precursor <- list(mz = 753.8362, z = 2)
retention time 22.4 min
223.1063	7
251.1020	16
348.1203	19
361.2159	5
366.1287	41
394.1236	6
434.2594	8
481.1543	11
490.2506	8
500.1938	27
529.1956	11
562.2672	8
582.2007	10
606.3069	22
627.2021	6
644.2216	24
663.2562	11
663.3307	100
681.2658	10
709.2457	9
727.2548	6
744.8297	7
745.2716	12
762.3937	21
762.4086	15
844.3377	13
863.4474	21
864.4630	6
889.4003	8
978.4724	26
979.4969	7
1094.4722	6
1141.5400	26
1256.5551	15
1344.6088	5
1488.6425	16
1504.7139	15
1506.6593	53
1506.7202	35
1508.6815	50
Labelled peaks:
- 434.2594: y4
- 606.3069: y6 +GD
- 663.3307: y7 +G
- 762.3937: y8 +V
- 863.4474: y9 +T
- 978.4724: y10 +D
- 1141.5400: y11 +Y
- 1256.5551: y12 +D
- 251.1020: b2 +YS
- 366.1287: b3 +D
- 529.1956: b4 +Y
- 644.2216: b5 +D
- 745.2716: b6 +T
- 844.3377: b7 +V
- 562.2672: y11-H2O++
- 348.1203: b3-H2O
- 727.2548: b6-H2O
- 223.1063: a2
- 744.8297: precursor-H2O++
- 1506.6593: precursor
- 394.1236: internal DYD
- 481.1543: internal SDYD
Proposed peptide: YSDYDTVGGDSTVK [confident]
Chemical formula: C64H95N15O27; Precursor mass error: +3.8 ppm; Backbone bonds with an ion: 8 of 13; Observed mass: 1505.658 Da

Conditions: Species of origin: Caulobacter vibrioides NA1000. Sample details: strain: NA1000; material: whole cells. Digest: trypsin. Instrument | timsTOF Pro.